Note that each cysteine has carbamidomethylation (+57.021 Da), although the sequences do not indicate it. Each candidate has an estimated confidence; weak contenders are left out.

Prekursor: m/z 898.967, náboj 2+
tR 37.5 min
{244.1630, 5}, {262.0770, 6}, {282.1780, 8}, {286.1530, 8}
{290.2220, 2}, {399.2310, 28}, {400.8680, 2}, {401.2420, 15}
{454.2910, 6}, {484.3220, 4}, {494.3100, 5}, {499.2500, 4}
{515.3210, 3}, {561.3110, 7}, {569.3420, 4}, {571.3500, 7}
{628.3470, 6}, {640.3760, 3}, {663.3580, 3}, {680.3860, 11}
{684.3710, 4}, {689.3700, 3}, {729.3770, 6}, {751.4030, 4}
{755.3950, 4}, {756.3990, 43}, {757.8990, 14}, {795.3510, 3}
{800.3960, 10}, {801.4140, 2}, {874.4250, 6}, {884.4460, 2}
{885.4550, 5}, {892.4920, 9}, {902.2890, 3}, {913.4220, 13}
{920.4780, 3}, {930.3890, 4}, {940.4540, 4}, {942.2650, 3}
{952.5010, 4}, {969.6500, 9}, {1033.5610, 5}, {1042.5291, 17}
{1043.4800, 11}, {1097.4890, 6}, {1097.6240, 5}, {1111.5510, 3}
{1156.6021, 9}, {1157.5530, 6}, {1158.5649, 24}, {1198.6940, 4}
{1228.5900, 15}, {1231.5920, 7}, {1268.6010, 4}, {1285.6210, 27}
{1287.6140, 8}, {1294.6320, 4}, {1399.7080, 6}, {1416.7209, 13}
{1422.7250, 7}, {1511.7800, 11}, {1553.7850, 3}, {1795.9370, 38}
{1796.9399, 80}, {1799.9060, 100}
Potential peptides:
- VWLLGADEINEAEIPK (fairly high, 90%)
Modifications: none | Calculated monoisotopic mass: 1795.9356 Da | Share of listed intensity explained: 29% | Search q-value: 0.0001 | Species: Periconia digitata | Specificity: one end was not made by the enzyme | Order taken from the database: V1-W2, E11-I14, P15-K16
Annotated peaks: 244.1630 -> y2, 286.1530 -> b2, 399.2310 -> b3, 494.3100 -> b4-18, 569.3420 -> b5, 640.3760 -> b6, 755.3950 -> b7, 756.3990 -> y14^2+, 800.3960 -> y7, 884.4460 -> b8, 1042.5291 -> y9, 1111.5510 -> b10, 1157.5530 -> y10, 1228.5900 -> y11, 1268.6010 -> y12-17, 1285.6210 -> y12, 1294.6320 -> b12-17, 1511.7800 -> y14, 1553.7850 -> b14

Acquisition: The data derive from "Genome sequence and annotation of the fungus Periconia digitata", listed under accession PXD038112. Organism(s): Periconia digitata. Experimental condition: strain: Y3 (CNCM I-4278); material: mycelium. The digestion used trypsin. Data acquired on timsTOF Pro.